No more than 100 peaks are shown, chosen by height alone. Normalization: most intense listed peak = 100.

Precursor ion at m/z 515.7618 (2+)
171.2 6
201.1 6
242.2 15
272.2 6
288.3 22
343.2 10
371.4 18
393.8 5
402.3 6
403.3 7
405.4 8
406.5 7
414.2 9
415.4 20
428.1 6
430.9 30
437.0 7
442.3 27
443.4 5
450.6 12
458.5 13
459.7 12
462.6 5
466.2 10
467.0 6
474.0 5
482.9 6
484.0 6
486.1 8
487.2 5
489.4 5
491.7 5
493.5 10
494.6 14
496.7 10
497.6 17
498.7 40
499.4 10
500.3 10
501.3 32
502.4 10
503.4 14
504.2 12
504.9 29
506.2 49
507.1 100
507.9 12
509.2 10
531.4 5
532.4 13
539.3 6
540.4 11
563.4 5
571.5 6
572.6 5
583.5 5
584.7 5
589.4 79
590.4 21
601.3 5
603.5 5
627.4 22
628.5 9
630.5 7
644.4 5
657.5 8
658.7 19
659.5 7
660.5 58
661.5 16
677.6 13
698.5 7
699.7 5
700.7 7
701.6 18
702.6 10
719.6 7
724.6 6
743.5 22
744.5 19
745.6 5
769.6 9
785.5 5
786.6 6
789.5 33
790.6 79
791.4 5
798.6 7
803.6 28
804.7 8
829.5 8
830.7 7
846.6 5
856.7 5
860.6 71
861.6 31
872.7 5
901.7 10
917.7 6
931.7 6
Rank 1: VAAEAGEDLR (prob. 99%)
Monoisotopic mass: 1029.5091 Da | Matched intensity: 41% | Bonds covered: 8 of 9 | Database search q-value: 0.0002 | Neutral mass: 1029.509 Da
Matched peaks:
* 171.2 = b2
* 242.2 = b3
* 288.3 = y2
* 343.2 = a4
* 371.4 = b4
* 403.3 = y3
* 430.9 = y8++
* 442.3 = b5
* 443.4 = b5 M+1
* 499.4 = b6
* 507.1 = p-H2O++
* 532.4 = y4
* 571.5 = y5-H2O
* 589.4 = y5
* 590.4 = y5 M+1
* 660.5 = y6
* 661.5 = y6 M+1
* 743.5 = b8
* 789.5 = y7
* 856.7 = b9
* 860.6 = y8
* 861.6 = y8 M+1

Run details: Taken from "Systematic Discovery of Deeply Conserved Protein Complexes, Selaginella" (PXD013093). Organism: Selaginella moellendorffii. The sample: run type: fraction series; material: green tissue; extract: native protein extract, size exclusion chromatography; fraction: SEC fraction 04. enzyme=trypsin. Data acquired on Orbitrap Fusion Lumos. Fragment m/z values are accurate only to about 0.5.